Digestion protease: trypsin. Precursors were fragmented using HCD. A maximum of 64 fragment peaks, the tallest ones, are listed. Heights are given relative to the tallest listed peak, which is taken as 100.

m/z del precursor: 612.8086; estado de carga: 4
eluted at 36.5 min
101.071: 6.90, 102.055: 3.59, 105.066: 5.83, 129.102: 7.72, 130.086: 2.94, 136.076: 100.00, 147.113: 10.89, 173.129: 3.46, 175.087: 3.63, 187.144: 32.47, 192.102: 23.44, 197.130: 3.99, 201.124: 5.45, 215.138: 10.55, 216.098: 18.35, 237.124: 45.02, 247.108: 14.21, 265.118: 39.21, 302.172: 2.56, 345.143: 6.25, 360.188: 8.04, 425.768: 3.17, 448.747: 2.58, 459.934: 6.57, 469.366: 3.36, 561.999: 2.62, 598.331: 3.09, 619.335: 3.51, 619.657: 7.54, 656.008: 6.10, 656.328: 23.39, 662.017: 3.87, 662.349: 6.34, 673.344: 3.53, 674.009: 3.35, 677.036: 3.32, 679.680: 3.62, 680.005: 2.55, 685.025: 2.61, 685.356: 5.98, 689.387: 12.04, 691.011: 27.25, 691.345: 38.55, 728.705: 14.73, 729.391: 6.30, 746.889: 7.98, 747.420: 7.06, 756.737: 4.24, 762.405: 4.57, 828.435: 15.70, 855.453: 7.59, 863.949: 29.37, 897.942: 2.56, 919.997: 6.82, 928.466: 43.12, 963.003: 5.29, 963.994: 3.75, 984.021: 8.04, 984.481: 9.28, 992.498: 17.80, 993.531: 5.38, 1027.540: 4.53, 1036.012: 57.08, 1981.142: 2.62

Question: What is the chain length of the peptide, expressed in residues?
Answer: It contains 20 residues.

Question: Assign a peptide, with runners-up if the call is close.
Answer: YTISQEAYDQRQDTVRSFLK
How sure: 99%

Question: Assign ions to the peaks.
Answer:
  136.076 immonium Y
  1036.012 y17++
  237.124 a2
  928.466 y15++
  265.118 b2
  691.345 y17+++ iso1
  187.144 int. TI-CO
  863.949 y14++
  691.011 y17+++
  216.098 int. SQ
  992.498 y16++
  828.435 y13++
  728.705 y18+++
  247.108 b2-H2O
  689.387 y11++
  147.113 y1
  215.138 int. TI
  360.188 b3-H2O
  746.889 y12++
  129.102 y1-H2O
  101.071 immonium Q
  201.124 int. IS
  197.130 int. TI-H2O
  102.055 immonium E
  173.129 int. IS-CO
  130.086 y1-NH3
  302.172 int. TIS